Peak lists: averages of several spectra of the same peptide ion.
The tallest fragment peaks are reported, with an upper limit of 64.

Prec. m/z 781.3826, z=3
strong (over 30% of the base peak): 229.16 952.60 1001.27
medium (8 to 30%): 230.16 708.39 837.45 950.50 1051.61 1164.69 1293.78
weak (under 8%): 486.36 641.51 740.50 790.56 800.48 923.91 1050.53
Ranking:
1. VELPGGC[+57.0215]QAHEIVYSSELEPK, 90%
Modified residues: carbamidomethylation on C7
Molecular formula: C102H160N26O35S
Backbone bonds with an ion: 7 of 20
Residues whose order the peaks leave open: V1-E2, P4-G5, G6-H10, V13-E17, L18-K21
Peak labels: [(486.36, "y(4)"), (1051.61, "y(9)"), (1164.69, "y(10) +I"), (1293.78, "y(11) +E"), (923.91, "y(16)(2+)"), (1001.27, "y(18)(2+) +PG"), (229.16, "b(2) +VE"), (952.60, "y(8) or y(17)(2+)")]

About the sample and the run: The biological source of the sample is Zea mays. How were the ions fragmented? By HCD. Fragments were measured at unit resolution, so match them within 0.5 m/z.